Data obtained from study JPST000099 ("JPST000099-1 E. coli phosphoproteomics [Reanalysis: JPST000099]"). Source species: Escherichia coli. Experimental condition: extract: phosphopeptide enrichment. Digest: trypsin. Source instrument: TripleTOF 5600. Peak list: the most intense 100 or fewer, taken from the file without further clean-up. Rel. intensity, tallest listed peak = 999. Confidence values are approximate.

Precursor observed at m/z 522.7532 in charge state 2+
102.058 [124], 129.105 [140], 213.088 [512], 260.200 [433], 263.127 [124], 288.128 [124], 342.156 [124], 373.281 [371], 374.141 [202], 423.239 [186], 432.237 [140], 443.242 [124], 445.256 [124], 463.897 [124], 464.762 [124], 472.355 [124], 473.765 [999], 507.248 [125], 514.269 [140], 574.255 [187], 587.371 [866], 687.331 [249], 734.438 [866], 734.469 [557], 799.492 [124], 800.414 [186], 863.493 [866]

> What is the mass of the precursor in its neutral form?
Computed: 1043.492 Da. Method: (m/z − 1.00728) × 2.

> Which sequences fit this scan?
{"T(ph)EFDVILK": "very strong, 99%"}

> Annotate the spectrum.
473.765 = precursor-H3PO4^2+, 587.371 = y5, 734.438 = y6, 863.493 = y7, 213.088 = b2-H3PO4, 260.200 = y2, 373.281 = y3, 687.331 = b6-H3PO4, 574.255 = b5-H3PO4, 423.239 = y7-H2O^2+, 800.414 = b7-H3PO4, 472.355 = y4